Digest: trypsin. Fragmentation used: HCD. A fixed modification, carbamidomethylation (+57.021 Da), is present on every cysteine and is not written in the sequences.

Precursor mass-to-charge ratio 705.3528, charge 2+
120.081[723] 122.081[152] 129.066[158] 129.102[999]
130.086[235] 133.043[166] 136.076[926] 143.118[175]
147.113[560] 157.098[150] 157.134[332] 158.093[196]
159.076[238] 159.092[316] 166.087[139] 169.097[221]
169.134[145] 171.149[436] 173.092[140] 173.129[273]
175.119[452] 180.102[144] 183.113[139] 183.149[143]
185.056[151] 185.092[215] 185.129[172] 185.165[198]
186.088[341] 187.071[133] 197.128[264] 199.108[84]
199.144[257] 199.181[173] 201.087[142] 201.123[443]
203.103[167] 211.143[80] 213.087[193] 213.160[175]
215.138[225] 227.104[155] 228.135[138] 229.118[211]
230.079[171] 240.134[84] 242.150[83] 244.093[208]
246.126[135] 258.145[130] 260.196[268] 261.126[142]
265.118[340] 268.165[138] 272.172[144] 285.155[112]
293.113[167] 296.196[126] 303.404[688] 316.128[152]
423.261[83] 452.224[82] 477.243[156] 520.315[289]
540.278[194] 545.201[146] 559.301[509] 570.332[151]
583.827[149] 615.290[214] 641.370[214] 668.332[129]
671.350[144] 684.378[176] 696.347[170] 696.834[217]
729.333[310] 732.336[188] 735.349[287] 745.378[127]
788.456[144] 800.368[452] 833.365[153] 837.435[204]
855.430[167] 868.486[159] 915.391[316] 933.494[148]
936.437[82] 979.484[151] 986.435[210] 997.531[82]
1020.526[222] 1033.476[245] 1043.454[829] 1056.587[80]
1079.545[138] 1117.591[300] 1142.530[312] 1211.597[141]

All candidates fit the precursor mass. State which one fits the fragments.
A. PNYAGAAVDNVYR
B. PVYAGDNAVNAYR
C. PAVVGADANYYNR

PAVVGADANYYNR, listed as C. Looking at matched b and y ions, we get 1 for A, 2 for B and 11 for C.

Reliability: very likely
Matched peaks:
mz,ion
175.119,y1
452.224,y3
615.290,y4
729.333,y5
800.368,y6
915.391,y7
986.435,y8
1043.454,y9
1142.530,y10
169.097,b2
268.165,b3
158.093,y1-NH3
696.347,parent-H2O^2+
696.834,parent-NH3^2+
228.135,int VGA
244.093,int GAD
136.076,imm Y